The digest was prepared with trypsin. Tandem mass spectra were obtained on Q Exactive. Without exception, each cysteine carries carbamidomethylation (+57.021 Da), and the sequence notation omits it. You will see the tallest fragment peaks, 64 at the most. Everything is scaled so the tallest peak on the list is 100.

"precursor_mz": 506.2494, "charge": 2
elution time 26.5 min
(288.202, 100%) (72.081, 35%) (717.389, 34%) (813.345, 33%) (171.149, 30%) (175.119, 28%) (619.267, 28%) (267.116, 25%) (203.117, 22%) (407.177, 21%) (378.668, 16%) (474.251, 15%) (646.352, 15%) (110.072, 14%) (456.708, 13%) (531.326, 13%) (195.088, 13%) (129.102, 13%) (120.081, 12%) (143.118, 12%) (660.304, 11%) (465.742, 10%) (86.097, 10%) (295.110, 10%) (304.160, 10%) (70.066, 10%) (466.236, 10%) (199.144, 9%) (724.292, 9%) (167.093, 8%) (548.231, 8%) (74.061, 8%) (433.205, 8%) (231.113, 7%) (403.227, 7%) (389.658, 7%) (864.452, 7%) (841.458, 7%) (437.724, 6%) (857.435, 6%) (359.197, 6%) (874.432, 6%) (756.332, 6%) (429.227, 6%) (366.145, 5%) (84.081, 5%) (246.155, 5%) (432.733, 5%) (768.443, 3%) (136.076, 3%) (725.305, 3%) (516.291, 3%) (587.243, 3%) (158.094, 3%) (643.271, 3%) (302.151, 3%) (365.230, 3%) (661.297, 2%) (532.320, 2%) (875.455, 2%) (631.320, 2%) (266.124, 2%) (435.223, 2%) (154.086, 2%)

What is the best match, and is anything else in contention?
M(ox)FADKDLR
Probability correct: 0.99

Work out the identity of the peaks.
| m/z | ion |
|---|---|
| 288.202 | y2 |
| 717.389 | y6 |
| 175.119 | y1 |
| 267.116 | a2 |
| 474.251 | prec-CH4SO++ |
| 646.352 | y5 |
| 531.326 | y4 |
| 120.081 | F immonium |
| 86.097 | L/I immonium |
| 295.110 | b2 |
| 724.292 | b6 |
| 231.113 | b2-CH4SO |
| 403.227 | y3 |
| 864.452 | y7 |
| 359.197 | y6++ |
| 366.145 | b3 |
| 84.081 | K-NH3 immonium |
| 432.733 | y7++ |
| 158.094 | y1-NH3 |
| 302.151 | b3-CH4SO |

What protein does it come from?
Dipeptide/oligopeptide ABC transporter periplasmic protein (RAM_41245, A0A9R0P5V1), residues 351 to 358.

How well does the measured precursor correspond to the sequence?
The mass error is -1.3 ppm, as the calculated m/z is 506.2500.

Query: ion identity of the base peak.
m/z 288.202 corresponds to y2, i.e. the last 2 residues (LR), charge 1+.